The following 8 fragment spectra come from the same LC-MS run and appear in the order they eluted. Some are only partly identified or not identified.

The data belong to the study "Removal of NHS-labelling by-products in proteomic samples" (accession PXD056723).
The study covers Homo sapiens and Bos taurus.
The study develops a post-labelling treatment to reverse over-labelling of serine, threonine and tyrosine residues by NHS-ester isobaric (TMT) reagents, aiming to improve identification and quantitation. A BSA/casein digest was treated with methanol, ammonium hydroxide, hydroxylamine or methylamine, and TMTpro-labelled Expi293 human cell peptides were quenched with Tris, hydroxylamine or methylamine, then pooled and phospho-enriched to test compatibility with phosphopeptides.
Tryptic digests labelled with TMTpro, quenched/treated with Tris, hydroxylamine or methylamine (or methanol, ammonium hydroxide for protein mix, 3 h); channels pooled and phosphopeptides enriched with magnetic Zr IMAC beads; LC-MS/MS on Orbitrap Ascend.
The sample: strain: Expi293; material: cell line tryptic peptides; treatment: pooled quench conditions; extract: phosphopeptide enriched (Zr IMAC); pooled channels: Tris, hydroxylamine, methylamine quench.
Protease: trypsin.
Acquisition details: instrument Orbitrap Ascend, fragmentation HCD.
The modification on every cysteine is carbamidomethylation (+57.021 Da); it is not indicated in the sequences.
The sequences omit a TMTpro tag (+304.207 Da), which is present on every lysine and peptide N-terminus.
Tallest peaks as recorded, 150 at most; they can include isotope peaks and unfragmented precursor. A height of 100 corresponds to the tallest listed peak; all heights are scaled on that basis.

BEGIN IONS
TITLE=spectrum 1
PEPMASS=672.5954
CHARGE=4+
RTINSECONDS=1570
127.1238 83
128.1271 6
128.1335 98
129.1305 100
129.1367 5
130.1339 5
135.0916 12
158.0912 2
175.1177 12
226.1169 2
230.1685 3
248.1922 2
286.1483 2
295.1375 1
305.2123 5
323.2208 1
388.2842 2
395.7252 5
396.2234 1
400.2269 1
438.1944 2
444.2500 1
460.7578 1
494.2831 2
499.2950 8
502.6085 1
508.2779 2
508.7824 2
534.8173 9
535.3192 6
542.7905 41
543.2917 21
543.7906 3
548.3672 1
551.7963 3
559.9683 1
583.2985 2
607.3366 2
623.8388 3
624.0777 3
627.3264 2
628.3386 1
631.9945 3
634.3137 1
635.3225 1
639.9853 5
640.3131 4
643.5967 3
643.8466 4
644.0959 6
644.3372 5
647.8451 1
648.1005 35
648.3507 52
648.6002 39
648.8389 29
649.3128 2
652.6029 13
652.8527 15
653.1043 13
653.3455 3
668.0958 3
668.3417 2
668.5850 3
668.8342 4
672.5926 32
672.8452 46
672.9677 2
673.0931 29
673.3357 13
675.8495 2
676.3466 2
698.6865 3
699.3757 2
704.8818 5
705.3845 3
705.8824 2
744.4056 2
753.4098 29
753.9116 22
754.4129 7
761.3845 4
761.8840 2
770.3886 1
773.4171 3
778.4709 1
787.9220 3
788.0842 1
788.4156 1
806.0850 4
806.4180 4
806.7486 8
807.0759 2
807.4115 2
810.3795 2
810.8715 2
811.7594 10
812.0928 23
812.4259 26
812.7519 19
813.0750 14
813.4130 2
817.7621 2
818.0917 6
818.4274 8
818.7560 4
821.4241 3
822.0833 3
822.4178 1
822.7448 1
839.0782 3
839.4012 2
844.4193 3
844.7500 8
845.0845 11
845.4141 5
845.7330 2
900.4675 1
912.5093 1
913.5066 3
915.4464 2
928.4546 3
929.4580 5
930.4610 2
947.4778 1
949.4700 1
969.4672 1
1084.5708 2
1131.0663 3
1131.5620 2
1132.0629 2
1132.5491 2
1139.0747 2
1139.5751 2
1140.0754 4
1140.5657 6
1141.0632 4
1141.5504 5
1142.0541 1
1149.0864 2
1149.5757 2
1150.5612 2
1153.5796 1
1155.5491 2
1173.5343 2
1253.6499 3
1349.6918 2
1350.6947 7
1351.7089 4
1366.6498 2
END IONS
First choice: SRQNPQS(+79.97)PPQDSSVTSKR
Conf.: highly likely, 90%
Peak labels:
| m/z | ion |
|---|---|
| 127.1238 | tag reporter |
| 128.1271 | tag reporter |
| 128.1335 | tag reporter |
| 129.1305 | tag reporter |
| 129.1367 | tag reporter |
| 130.1339 | tag reporter |
| 158.0912 | y1-17 |
| 175.1177 | y1 |
| 305.2123 | tag ion |
| 395.7252 | b4^2 |
| 396.2234 | b4^2 iso1 |
| 438.1944 | PPQD internal |
| 444.2500 | b5^2 |
| 502.6085 | y11^3 |
| 508.2779 | b6^2 |
| 508.7824 | b6^2 iso1 |
| 534.8173 | y7^2 |
| 535.3192 | y7^2 iso1 |
| 542.7905 | b7-98^2 |
| 543.2917 | b7-98^2 iso1 |
| 543.7906 | b7-98^2 iso2 |
| 647.8451 | y9-17^2 |
| 648.1005 | prec-98^4 |
| 648.3507 | prec-98^4 iso1 |
| 648.6002 | prec-98^4 iso2 |
| 668.0958 | prec-18^4 |
| 668.3417 | prec-17^4 |
| 672.5926 | prec^4 |
| 672.8452 | prec^4 iso1 |
| 673.0931 | prec^4 iso2 |
| 704.8818 | y10^2 |
| 705.3845 | y10^2 iso1 |
| 705.8824 | y10^2 iso2 |
| 744.4056 | y11-18^2 |
| 753.4098 | y11^2 |
| 753.9116 | y11^2 iso1 |
| 754.4129 | y11^2 iso2 |
| 761.3845 | b11-98^2 |
| 761.8840 | b11-98^2 iso1 |
| 773.4171 | b4-17 |
| 778.4709 | y4-17 |
| 787.9220 | y12-98^2 |
| 810.3795 | b11^2 |
| 900.4675 | y14-98^2 |
| 949.4700 | y14^2 |
| 1084.5708 | b7-98 |

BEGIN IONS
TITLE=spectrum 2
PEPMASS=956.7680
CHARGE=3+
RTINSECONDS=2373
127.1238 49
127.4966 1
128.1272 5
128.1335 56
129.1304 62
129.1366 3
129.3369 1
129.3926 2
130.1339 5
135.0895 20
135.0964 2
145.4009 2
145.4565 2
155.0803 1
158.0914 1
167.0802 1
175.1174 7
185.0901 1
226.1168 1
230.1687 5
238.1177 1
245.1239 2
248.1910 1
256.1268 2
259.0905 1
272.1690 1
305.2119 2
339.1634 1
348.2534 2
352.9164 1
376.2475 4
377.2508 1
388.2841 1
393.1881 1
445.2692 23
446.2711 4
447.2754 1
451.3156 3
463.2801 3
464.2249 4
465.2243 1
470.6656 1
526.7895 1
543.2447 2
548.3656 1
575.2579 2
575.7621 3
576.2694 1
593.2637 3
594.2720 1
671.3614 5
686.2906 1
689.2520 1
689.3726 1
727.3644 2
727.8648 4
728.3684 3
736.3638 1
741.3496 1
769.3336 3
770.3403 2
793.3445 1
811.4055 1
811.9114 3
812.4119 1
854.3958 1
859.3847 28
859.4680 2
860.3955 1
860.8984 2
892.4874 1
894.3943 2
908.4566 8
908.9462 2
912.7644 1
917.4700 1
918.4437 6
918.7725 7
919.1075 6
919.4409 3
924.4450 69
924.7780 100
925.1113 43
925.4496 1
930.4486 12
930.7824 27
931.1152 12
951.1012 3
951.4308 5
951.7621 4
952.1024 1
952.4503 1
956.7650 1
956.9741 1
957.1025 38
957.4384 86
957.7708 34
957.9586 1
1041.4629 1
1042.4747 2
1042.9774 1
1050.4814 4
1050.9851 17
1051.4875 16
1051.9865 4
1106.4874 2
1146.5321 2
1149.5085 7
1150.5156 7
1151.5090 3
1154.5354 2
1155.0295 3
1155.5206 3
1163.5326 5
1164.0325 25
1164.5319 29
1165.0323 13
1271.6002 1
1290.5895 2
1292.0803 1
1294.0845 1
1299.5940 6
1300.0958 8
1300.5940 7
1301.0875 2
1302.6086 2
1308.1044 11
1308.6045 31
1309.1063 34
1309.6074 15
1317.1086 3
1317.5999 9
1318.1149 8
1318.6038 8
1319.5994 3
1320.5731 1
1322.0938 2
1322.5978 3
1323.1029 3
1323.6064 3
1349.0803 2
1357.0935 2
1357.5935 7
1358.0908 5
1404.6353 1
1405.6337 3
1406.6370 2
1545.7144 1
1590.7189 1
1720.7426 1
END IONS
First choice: AS(+79.97)PEPQRENASPAPGTTAEEAMSR
Conf.: almost certain, 99%
Peak labels:
| m/z | ion |
|---|---|
| 127.1238 | tag reporter |
| 128.1272 | tag reporter |
| 128.1335 | tag reporter |
| 129.1304 | tag reporter |
| 129.1366 | tag reporter |
| 130.1339 | tag reporter |
| 158.0914 | y1-17 |
| 175.1174 | y1 |
| 226.1168 | APG internal |
| 238.1177 | ASP-18 internal |
| 245.1239 | y2-17 |
| 256.1268 | ASP internal |
| 305.2119 | tag ion |
| 348.2534 | a1 |
| 376.2475 | b1 |
| 377.2508 | b1 iso1 |
| 393.1881 | y3 |
| 445.2692 | b2-98 |
| 446.2711 | b2-98 iso1 |
| 447.2754 | b2-98 iso2 |
| 464.2249 | y4 |
| 465.2243 | y4 iso1 |
| 526.7895 | b7-98^2 |
| 543.2447 | b2 |
| 575.2579 | y11^2 |
| 575.7621 | y11^2 iso1 |
| 576.2694 | y11^2 iso2 |
| 593.2637 | y5 |
| 594.2720 | y5 iso1 |
| 671.3614 | b4-98 |
| 727.3644 | b11-98^2 |
| 769.3336 | b4 |
| 770.3403 | b4 iso1 |
| 793.3445 | y7 |
| 811.4055 | b13-98^2 |
| 811.9114 | b13-98^2 iso1 |
| 812.4119 | b13-98^2 iso2 |
| 894.3943 | y8 |
| 951.1012 | prec-17^3 |
| 951.4308 | prec-17^3 iso1 |
| 951.7621 | prec-17^3 iso2 |
| 952.1024 | prec-17^3 iso3 |
| 956.7650 | prec^3 |
| 1050.4814 | y20^2 |
| 1106.4874 | y21-17^2 |
| 1149.5085 | y11 |
| 1150.5156 | y11 iso1 |
| 1151.5090 | y11 iso2 |
| 1154.5354 | y22-18^2 |
| 1155.0295 | y22-18^2 iso1 |
| 1163.5326 | y22^2 |
| 1299.5940 | y13-18 |
| 1300.5940 | y13-18 iso1 |
| 1317.5999 | y13 |
| 1318.6038 | y13 iso1 |
| 1319.5994 | y13 iso2 |
| 1404.6353 | y14 |

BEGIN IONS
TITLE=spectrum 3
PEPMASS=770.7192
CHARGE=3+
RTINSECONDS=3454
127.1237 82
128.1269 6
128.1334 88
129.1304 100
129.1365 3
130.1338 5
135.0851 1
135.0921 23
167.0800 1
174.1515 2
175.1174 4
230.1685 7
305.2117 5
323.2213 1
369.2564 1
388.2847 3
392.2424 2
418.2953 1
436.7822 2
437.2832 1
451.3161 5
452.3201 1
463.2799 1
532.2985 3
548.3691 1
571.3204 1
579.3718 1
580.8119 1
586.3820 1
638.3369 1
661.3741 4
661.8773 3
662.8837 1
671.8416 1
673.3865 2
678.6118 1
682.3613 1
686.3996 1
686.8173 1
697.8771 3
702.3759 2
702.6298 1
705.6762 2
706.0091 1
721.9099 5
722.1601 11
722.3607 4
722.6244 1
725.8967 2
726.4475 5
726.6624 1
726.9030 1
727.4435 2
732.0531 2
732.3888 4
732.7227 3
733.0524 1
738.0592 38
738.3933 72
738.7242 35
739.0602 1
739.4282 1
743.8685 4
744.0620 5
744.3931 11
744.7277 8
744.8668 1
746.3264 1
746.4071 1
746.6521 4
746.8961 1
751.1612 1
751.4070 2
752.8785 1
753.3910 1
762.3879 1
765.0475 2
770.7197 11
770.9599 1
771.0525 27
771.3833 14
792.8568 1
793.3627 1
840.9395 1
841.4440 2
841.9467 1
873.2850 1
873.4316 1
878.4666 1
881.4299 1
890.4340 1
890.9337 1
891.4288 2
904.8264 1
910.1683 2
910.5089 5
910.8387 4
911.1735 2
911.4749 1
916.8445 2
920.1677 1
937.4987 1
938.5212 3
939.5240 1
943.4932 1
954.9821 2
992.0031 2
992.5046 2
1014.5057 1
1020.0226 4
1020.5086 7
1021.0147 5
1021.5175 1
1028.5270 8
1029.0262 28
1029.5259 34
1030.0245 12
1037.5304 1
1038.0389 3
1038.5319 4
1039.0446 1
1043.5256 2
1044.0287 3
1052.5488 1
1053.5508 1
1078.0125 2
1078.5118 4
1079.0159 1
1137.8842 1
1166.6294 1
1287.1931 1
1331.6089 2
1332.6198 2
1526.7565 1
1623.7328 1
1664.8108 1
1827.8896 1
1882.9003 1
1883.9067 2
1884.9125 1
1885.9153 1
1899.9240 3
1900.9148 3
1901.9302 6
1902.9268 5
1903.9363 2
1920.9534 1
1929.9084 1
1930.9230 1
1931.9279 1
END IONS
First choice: SAS(+79.97)TEELRNPDFQK
Conf.: almost certain, 98%
Peak labels:
| m/z | ion |
|---|---|
| 127.1237 | tag reporter |
| 128.1269 | tag reporter |
| 128.1334 | tag reporter |
| 129.1304 | tag reporter |
| 129.1365 | tag reporter |
| 130.1338 | tag reporter |
| 305.2117 | tag ion |
| 392.2424 | b1 |
| 451.3161 | y1 |
| 452.3201 | y1 iso1 |
| 463.2799 | b2 |
| 532.2985 | b3-98 |
| 579.3718 | y2 |
| 580.8119 | b8-98^2 |
| 661.3741 | y8^2 |
| 661.8773 | y8^2 iso1 |
| 686.8173 | b9^2 |
| 725.8967 | y9^2 |
| 726.4475 | y3 |
| 738.0592 | prec-98^3 |
| 738.3933 | prec-98^3 iso1 |
| 738.7242 | prec-98^3 iso2 |
| 739.0602 | prec-98^3 iso3 |
| 743.8685 | b11-98^2 |
| 762.3879 | b5-98 |
| 765.0475 | prec-17^3 |
| 770.7197 | prec^3 |
| 771.0525 | prec^3 iso1 |
| 771.3833 | prec^3 iso2 |
| 792.8568 | b11^2 |
| 793.3627 | b11^2 iso1 |
| 840.9395 | y11^2 |
| 841.4440 | y11^2 iso1 |
| 841.9467 | y11^2 iso2 |
| 881.4299 | b13-98^2 |
| 891.4288 | b6-98 |
| 938.5212 | y5 |
| 939.5240 | y5 iso1 |
| 1052.5488 | y6 |
| 1053.5508 | y6 iso1 |

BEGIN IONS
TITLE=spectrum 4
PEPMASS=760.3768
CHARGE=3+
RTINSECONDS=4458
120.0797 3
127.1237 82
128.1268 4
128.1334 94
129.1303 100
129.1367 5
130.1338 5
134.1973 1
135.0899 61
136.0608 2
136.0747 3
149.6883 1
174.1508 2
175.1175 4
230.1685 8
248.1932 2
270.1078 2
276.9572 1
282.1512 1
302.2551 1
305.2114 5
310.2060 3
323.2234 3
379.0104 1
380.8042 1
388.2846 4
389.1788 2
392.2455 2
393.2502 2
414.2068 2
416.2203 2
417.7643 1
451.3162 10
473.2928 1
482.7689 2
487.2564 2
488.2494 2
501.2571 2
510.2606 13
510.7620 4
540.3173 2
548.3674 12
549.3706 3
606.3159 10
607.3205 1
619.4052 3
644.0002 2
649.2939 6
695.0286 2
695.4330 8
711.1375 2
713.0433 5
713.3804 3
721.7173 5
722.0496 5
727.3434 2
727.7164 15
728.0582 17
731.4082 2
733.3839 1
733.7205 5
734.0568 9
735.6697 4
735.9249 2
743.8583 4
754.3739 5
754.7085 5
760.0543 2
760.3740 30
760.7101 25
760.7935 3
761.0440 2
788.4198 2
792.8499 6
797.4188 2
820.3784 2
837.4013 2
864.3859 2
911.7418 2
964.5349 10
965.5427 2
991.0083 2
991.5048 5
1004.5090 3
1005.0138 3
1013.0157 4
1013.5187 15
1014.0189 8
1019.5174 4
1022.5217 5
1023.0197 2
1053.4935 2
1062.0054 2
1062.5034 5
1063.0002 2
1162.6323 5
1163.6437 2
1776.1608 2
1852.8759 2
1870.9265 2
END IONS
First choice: WDSRTS(+79.97)PTPGDFPK
Conf.: about even, 55%
Other contenders: WDS(+79.97)RTSPTPGDFPK (less likely, 35%)
Same sequence; the site is what is uncertain.
Peak labels for the leading candidate:
| m/z | ion |
|---|---|
| 120.0797 | F immonium |
| 127.1237 | tag reporter |
| 128.1268 | tag reporter |
| 128.1334 | tag reporter |
| 129.1303 | tag reporter |
| 129.1367 | tag reporter |
| 130.1338 | tag reporter |
| 270.1078 | PGD internal |
| 305.2114 | tag ion |
| 416.2203 | b4-18^2 |
| 451.3162 | y1 |
| 482.7689 | y6^2 |
| 510.2606 | b6-98^2 |
| 510.7620 | b6-98^2 iso1 |
| 548.3674 | y2 |
| 549.3706 | y2 iso1 |
| 606.3159 | b2 |
| 607.3205 | b2 iso1 |
| 649.2939 | b8-18^2 |
| 695.4330 | y3 |
| 727.7164 | prec-98^3 |
| 743.8583 | b11-98^2 |
| 754.3739 | prec-18^3 |
| 754.7085 | prec-18^3 iso1 |
| 760.3740 | prec^3 |
| 760.7101 | prec^3 iso1 |
| 761.0440 | prec^3 iso2 |
| 788.4198 | y12-98^2 |
| 792.8499 | b11^2 |
| 837.4013 | y12^2 |
| 964.5349 | y6 |
| 965.5427 | y6 iso1 |
| 1019.5174 | b6-98 |
| 1162.6323 | y8 |
| 1163.6437 | y8 iso1 |

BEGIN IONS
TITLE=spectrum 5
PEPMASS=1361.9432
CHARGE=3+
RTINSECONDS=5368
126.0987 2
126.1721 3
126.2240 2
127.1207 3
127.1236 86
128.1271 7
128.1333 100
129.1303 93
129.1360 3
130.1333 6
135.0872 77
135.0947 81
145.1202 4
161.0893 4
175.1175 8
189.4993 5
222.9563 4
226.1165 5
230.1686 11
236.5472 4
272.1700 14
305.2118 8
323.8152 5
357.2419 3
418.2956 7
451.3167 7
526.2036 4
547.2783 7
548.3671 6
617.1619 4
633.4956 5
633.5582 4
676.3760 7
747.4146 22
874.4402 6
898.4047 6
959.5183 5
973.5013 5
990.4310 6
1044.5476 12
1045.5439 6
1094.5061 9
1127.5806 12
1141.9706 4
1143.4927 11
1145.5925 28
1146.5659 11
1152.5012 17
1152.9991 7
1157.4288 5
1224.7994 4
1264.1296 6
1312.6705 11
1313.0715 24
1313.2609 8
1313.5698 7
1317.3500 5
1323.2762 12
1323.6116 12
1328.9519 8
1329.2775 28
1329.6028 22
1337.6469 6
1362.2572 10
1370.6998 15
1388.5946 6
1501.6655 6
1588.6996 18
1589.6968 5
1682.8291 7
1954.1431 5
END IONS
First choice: IEEAPEATPQPSQPGPSS(+79.97)PISLS(+79.97)AEEENAEGEVSR
Conf.: about even, 60%
Other contenders: IEEAPEATPQPSQPGPS(+79.97)SPISLS(+79.97)AEEENAEGEVSR (less likely, 20%)
Same sequence; the site is what is uncertain.
Peak labels for the leading candidate:
| m/z | ion |
|---|---|
| 127.1207 | tag reporter |
| 127.1236 | tag reporter |
| 128.1271 | tag reporter |
| 128.1333 | tag reporter |
| 129.1303 | tag reporter |
| 129.1360 | tag reporter |
| 130.1333 | tag reporter |
| 175.1175 | y1 |
| 226.1165 | PQ internal |
| 305.2118 | tag ion |
| 418.2956 | b1 |
| 547.2783 | y5 |
| 676.3760 | b3 |
| 747.4146 | b4 |
| 973.5013 | b6 |
| 990.4310 | y9 |
| 1044.5476 | b7 |
| 1045.5439 | b7 iso1 |
| 1127.5806 | b8-18 |
| 1145.5925 | b8 |
| 1152.5012 | y22-98^2 |
| 1152.9991 | y22-98^2 iso1 |
| 1329.2775 | prec-98^3 |
| 1329.6028 | prec-98^3 iso1 |
| 1370.6998 | b10 |
| 1388.5946 | y13-98 |
| 1501.6655 | y14-98 |
| 1588.6996 | y15-98 |
| 1589.6968 | y15-98 iso1 |
| 1682.8291 | b13 |

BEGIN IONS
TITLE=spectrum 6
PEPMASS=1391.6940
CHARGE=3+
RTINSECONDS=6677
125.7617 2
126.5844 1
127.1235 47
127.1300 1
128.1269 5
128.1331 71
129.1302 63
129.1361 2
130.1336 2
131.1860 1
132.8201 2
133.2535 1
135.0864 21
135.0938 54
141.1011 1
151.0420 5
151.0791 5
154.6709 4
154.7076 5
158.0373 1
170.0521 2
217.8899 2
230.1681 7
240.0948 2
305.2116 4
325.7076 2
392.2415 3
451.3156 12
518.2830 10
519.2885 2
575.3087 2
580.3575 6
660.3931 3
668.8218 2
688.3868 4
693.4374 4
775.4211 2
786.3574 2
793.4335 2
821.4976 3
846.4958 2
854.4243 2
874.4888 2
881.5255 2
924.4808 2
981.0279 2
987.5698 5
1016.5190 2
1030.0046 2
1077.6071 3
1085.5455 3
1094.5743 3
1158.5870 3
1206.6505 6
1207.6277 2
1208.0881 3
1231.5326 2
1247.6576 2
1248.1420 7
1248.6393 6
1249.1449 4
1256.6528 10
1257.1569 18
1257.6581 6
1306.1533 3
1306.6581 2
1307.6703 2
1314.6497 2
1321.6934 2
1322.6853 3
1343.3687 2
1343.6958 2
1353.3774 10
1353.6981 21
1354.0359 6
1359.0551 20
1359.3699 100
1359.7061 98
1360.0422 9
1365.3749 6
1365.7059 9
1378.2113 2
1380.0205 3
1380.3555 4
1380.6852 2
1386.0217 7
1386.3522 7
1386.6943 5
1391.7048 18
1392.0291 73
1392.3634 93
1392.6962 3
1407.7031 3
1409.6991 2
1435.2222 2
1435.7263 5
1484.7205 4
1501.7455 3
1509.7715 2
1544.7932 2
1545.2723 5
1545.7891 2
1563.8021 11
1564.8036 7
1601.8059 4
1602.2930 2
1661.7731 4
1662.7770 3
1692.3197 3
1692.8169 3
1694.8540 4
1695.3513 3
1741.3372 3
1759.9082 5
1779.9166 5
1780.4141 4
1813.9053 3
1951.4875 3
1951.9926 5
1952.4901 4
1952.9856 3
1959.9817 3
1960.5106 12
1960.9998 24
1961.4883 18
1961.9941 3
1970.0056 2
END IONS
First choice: SGS(+79.97)GISVISSTSVDQRLPEEPVLEDEQQQLEK
Conf.: highly likely, 95%
Peak labels:
| m/z | ion |
|---|---|
| 127.1235 | tag reporter |
| 127.1300 | tag reporter |
| 128.1269 | tag reporter |
| 128.1331 | tag reporter |
| 129.1302 | tag reporter |
| 129.1361 | tag reporter |
| 130.1336 | tag reporter |
| 305.2116 | tag ion |
| 392.2415 | b1 |
| 451.3156 | y1 |
| 518.2830 | b3-98 |
| 519.2885 | b3-98 iso1 |
| 575.3087 | b4-98 |
| 580.3575 | y2 |
| 688.3868 | b5-98 |
| 693.4374 | y3 |
| 775.4211 | b6-98 |
| 786.3574 | b5 |
| 821.4976 | y4 |
| 874.4888 | b7-98 |
| 924.4808 | b16-98^2 |
| 981.0279 | b17-98^2 |
| 987.5698 | b8-98 |
| 1030.0046 | b17^2 |
| 1077.6071 | y6 |
| 1085.5455 | b8 |
| 1158.5870 | b20-98^2 |
| 1206.6505 | y7 |
| 1247.6576 | y18-18^2 |
| 1248.1420 | y18-17^2 |
| 1248.6393 | y18-17^2 iso1 |
| 1249.1449 | y18-17^2 iso2 |
| 1256.6528 | y18^2 |
| 1257.1569 | y18^2 iso1 |
| 1257.6581 | y18^2 iso2 |
| 1321.6934 | y8 |
| 1322.6853 | y8 iso1 |
| 1386.0217 | prec-17^3 |
| 1386.3522 | prec-17^3 iso1 |
| 1386.6943 | prec-17^3 iso2 |
| 1435.2222 | b25-98^2 |
| 1435.7263 | b25-98^2 iso1 |
| 1563.8021 | y10 |
| 1564.8036 | y10 iso1 |
| 1661.7731 | b14 |
| 1662.7770 | b14 iso1 |
| 1759.9082 | y12 |
| 1813.9053 | y30-98^2 |

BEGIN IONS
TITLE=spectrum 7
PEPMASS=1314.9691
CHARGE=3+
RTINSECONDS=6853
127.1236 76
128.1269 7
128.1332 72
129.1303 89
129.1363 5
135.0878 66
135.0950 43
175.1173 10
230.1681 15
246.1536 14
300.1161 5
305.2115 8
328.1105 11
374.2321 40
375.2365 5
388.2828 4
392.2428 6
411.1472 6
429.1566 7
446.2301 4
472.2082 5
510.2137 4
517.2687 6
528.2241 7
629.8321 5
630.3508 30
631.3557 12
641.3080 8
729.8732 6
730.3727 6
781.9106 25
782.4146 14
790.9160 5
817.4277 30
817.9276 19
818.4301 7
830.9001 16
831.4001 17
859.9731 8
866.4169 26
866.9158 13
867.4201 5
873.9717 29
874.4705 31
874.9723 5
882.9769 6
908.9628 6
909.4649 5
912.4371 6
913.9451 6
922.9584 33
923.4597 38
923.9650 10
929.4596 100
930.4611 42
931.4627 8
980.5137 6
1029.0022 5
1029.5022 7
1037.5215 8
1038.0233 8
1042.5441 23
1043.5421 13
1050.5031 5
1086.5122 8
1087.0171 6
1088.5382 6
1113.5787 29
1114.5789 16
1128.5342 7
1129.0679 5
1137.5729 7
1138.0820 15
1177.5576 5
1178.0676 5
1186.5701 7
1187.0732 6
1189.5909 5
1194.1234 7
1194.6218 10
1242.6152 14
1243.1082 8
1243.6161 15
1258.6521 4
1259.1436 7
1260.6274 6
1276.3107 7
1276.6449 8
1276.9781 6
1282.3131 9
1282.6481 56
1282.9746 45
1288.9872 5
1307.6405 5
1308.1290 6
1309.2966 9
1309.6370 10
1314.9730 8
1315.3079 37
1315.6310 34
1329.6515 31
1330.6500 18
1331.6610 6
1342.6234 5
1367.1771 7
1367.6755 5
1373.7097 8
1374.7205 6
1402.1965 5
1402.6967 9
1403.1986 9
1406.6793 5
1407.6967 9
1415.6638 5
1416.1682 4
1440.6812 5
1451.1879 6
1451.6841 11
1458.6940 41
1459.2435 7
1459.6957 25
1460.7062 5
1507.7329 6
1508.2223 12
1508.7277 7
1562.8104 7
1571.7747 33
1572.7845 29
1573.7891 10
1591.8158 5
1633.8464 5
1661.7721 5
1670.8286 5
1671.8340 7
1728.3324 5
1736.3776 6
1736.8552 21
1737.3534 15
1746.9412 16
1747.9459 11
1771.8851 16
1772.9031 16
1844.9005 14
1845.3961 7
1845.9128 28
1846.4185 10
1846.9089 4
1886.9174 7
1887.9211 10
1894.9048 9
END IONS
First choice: S(+79.97)PGKAEAESDALPDDTVIESEALPSDIAAEAR
Conf.: almost certain, 99%
Peak labels:
| m/z | ion |
|---|---|
| 127.1236 | tag reporter |
| 128.1269 | tag reporter |
| 128.1332 | tag reporter |
| 129.1303 | tag reporter |
| 129.1363 | tag reporter |
| 175.1173 | y1 |
| 246.1536 | y2 |
| 300.1161 | PSD internal |
| 305.2115 | tag ion |
| 328.1105 | PDD internal |
| 429.1566 | PDDT internal |
| 446.2301 | y4 |
| 472.2082 | b1 |
| 517.2687 | y5 |
| 528.2241 | PDDTV internal |
| 629.8321 | b6^2 |
| 630.3508 | y6 |
| 631.3557 | y6 iso1 |
| 641.3080 | PDDTVI internal |
| 729.8732 | b8^2 |
| 730.3727 | b8^2 iso1 |
| 781.9106 | b10-98^2 |
| 782.4146 | b10-98^2 iso1 |
| 817.4277 | b11-98^2 |
| 817.9276 | b11-98^2 iso1 |
| 818.4301 | b11-98^2 iso2 |
| 830.9001 | b10^2 |
| 831.4001 | b10^2 iso1 |
| 866.4169 | b11^2 |
| 866.9158 | b11^2 iso1 |
| 867.4201 | b11^2 iso2 |
| 873.9717 | b12-98^2 |
| 874.4705 | b12-98^2 iso1 |
| 874.9723 | b12-98^2 iso2 |
| 912.4371 | y9-17 |
| 913.9451 | b12-18^2 |
| 922.9584 | b12^2 |
| 923.4597 | b12^2 iso1 |
| 923.9650 | b12^2 iso2 |
| 929.4596 | y9 |
| 930.4611 | y9 iso1 |
| 931.4627 | y9 iso2 |
| 1029.0022 | b14^2 |
| 1029.5022 | b14^2 iso1 |
| 1037.5215 | b15-98^2 |
| 1038.0233 | b15-98^2 iso1 |
| 1042.5441 | y10 |
| 1043.5421 | y10 iso1 |
| 1086.5122 | b15^2 |
| 1087.0171 | b15^2 iso1 |
| 1113.5787 | y11 |
| 1114.5789 | y11 iso1 |
| 1137.5729 | b17-98^2 |
| 1138.0820 | b17-98^2 iso1 |
| 1177.5576 | b17-18^2 |
| 1178.0676 | b17-18^2 iso1 |
| 1186.5701 | b17^2 |
| 1187.0732 | b17^2 iso1 |
| 1194.1234 | b18-98^2 |
| 1194.6218 | b18-98^2 iso1 |
| 1242.6152 | y12 |
| 1243.6161 | y12 iso1 |
| 1258.6521 | b6 |
| 1282.3131 | prec-98^3 |
| 1307.6405 | b19^2 |
| 1309.2966 | prec-17^3 |
| 1309.6370 | prec-17^3 iso1 |
| 1314.9730 | prec^3 |
| 1329.6515 | y13 |
| 1330.6500 | y13 iso1 |
| 1331.6610 | y13 iso2 |
| 1342.6234 | b20-17^2 |
| 1402.1965 | b22-98^2 |
| 1402.6967 | b22-98^2 iso1 |
| 1403.1986 | b22-98^2 iso2 |
| 1415.6638 | b21^2 |
| 1416.1682 | b21^2 iso1 |
| 1440.6812 | y14-18 |
| 1451.1879 | b22^2 |
| 1451.6841 | b22^2 iso1 |
| 1458.6940 | y14 |
| 1459.6957 | y14 iso1 |
| 1460.7062 | y14 iso2 |
| 1507.7329 | b23^2 |
| 1508.2223 | b23^2 iso1 |
| 1508.7277 | b23^2 iso2 |
| 1562.8104 | b10-98 |
| 1571.7747 | y15 |
| 1572.7845 | y15 iso1 |
| 1573.7891 | y15 iso2 |
| 1633.8464 | b11-98 |
| 1670.8286 | y16 |
| 1671.8340 | y16 iso1 |
| 1746.9412 | b12-98 |
| 1747.9459 | b12-98 iso1 |
| 1771.8851 | y17 |
| 1772.9031 | y17 iso1 |
| 1844.9005 | b12 |
| 1845.9128 | b12 iso1 |
| 1846.9089 | b12 iso2 |
| 1886.9174 | y18 |
| 1887.9211 | y18 iso1 |

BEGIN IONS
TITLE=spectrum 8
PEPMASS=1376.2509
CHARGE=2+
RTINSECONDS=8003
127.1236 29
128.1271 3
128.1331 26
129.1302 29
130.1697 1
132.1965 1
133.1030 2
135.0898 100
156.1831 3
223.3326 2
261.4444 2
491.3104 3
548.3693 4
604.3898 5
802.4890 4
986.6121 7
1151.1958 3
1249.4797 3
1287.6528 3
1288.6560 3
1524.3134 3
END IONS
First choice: SVLPTAIPAVLPAASPCSS(+79.97)PK
Conf.: more likely than not, 75%
Other contenders: SVLPTAIPAVLPAASPCS(+79.97)SPK (less likely, 5%); SVLPTAIPAVLPAAS(+79.97)PCSSPK (less likely, 5%)
Same sequence; the site is what is uncertain.
Peak labels for the leading candidate:
| m/z | ion |
|---|---|
| 127.1236 | tag reporter |
| 128.1271 | tag reporter |
| 128.1331 | tag reporter |
| 129.1302 | tag reporter |
| 491.3104 | b2 |
| 548.3693 | y2 |
| 604.3898 | b3 |
| 802.4890 | b5 |
| 986.6121 | b7 |
| 1287.6528 | y10-98 |
| 1288.6560 | y10-98 iso1 |